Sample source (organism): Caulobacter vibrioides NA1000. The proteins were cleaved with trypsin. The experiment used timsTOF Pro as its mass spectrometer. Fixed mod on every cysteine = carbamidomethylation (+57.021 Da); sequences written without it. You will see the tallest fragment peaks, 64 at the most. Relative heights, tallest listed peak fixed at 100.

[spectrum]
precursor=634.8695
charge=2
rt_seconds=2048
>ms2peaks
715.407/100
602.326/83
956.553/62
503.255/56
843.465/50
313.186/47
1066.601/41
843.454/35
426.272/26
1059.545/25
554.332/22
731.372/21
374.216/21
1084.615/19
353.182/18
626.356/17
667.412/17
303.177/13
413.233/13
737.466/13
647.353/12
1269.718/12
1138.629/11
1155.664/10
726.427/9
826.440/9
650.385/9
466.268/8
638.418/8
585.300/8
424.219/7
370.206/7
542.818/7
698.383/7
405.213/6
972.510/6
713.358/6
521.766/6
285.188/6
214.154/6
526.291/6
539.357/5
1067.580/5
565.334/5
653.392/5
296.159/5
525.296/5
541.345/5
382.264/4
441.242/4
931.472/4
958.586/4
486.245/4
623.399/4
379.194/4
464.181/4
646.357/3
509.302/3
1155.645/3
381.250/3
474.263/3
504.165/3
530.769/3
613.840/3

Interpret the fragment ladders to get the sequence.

At charge 2+, a precursor m/z of 634.8695 gives a neutral mass of 1267.724 Da.

The y ladder begins at 19.018 (water plus a proton) and is read from the C-terminus:
y2 303.177: +284.159 = a gap that could be Q + R
y3 374.216: +71.039 = A
y4 503.255: +129.039 = E
y5 602.326: +99.071 = V
y6 715.407: +113.081 = L/I
y7 843.465: +128.058 = Q
y8 956.553: +113.088 = L/I
y9 1084.615: +128.062 = Q
y10 1155.645: +71.030 = A
Subtracting the last y ion from MH+: 113.09 = L/I

b ions: N-terminus first, starting mass one proton (1.007):
b? 313.186: +312.179 = an unread stretch
b? 426.272: +113.086 = L/I
b? 554.332: +128.060 = Q
b? 667.412: +113.080 = L/I

Reading, N- to C-terminus: LAQLQLVEA[gap 284.159] (unresolved stretches are given as masses). Leu and Ile weigh the same, so both are written L.

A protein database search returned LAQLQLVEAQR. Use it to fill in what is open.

Gap 284.159 -> QR (284.160)
Peptide mass: 1267.725 Da (calculated).

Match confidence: confident
Fragment annotation:
285.188 → a3
296.159 → b3-NH3
303.177 → y2
313.186 → b3
370.206 → internal-QLQ
374.216 → y3
413.233 → y7-H2O 2+
426.272 → b4
441.242 → internal-AQLQ
503.255 → y4
542.818 → y9 2+
554.332 → b5
585.300 → y5-NH3
602.326 → y5
626.356 → parent-NH3 2+
650.385 → b6-NH3
667.412 → b6
698.383 → y6-NH3
715.407 → y6
826.440 → y7-NH3
843.465 → y7
956.553 → y8
1066.601 → y9-H2O
1067.580 → y9-NH3
1084.615 → y9
1138.629 → y10-NH3
1155.645 → y10